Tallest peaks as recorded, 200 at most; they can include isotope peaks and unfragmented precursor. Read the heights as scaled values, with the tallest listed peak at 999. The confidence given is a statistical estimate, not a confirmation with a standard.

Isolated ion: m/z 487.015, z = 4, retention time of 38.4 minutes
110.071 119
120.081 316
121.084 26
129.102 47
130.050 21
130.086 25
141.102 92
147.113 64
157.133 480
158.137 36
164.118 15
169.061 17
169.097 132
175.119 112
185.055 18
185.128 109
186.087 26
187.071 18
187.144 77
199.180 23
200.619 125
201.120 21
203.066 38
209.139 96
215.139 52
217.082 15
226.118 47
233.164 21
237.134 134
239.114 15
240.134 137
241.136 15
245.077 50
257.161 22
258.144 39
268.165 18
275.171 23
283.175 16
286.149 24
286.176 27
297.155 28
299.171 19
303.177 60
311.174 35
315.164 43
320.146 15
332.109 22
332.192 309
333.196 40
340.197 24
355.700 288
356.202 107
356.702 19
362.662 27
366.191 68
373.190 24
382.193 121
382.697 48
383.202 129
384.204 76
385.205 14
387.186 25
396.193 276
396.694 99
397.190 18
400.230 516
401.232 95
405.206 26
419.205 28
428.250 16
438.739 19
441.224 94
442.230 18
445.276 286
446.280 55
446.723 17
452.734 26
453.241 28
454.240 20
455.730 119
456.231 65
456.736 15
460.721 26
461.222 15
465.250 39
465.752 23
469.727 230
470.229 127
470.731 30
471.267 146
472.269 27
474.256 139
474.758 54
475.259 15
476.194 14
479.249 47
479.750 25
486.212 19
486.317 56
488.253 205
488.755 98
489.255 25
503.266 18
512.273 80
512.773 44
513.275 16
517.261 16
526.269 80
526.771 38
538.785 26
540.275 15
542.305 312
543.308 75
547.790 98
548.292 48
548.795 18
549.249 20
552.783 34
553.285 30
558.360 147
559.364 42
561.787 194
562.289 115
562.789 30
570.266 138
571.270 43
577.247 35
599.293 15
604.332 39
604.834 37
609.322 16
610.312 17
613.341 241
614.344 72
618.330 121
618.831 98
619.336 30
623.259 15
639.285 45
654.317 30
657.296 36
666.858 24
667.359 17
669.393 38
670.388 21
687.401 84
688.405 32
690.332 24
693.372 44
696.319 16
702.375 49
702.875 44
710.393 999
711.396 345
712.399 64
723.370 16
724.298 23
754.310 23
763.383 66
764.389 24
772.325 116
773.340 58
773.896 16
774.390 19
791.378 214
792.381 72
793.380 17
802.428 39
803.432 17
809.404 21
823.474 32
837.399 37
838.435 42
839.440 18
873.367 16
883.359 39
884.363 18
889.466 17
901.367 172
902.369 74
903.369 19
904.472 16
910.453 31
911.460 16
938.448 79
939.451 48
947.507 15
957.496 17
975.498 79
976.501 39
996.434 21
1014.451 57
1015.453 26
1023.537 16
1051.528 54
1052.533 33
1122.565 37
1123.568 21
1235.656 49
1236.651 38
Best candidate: AITLTHSGGHFIPAAAPQR
Posterior probability: 99%
Modified residues: none
Formula: C87H137N27O24
Theoretical neutral mass: 1944.0330 Da
Backbone bonds with an ion: 14 of 18
Order taken from the database: A1-I2, H6-G9
Labelled peaks: 110.07 imm(H), 120.08 imm(F), 121.08 imm(F) M+1, 141.10 internal PA-28, 157.13 a2, 158.14 a2 M+1, 169.10 internal PA, 175.12 y1, 185.13 b2, 187.14 internal IT-28, 200.62 y3^2, 201.12 y3^2 M+1, 215.14 internal IT, 226.12 internal PQ, 239.11 internal TH, 240.13 internal PAA, 241.14 internal PAA M+1, 268.17 b3-18, 286.15 y2-17, 286.18 b3, 297.16 internal APQ, 303.18 y2, 311.17 internal PAAA, 355.70 y7^2, 356.20 y7^2 M+1, 356.70 y7^2 M+2, 383.20 y3-17, 400.23 y3, 401.23 y3 M+1, 453.24 internal TLTH, 471.27 y4, 472.27 y4 M+1, 479.25 b10-18^2, 479.75 b10-18^2 M+1, 542.31 y5, 543.31 y5 M+1, 552.78 b11-18^2, 553.29 b11-18^2 M+1, 561.79 b11^2, 562.29 b11^2 M+1, 562.79 b11^2 M+2, 609.32 b12-18^2, 613.34 y6, 614.34 y6 M+1, 618.33 b12^2, 618.83 b12^2 M+1, 619.34 b12^2 M+2, 666.86 b13^2, 667.36 b13^2 M+1, 693.37 y7-17, 702.38 b14^2, 702.88 b14^2 M+1, 710.39 y7, 711.40 y7 M+1, 712.40 y7 M+2, 723.37 y14^2, 773.90 y15^2, 823.47 y8, 838.44 b9, 839.44 b9 M+1, 947.51 a10, 957.50 b10-18, 975.50 b10, 976.50 b10 M+1, 1122.57 b11, 1123.57 b11 M+1, 1235.66 b12, 1236.65 b12 M+1

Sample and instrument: The sample originates from Homo sapiens. The technique used to fragment the peptides was HCD.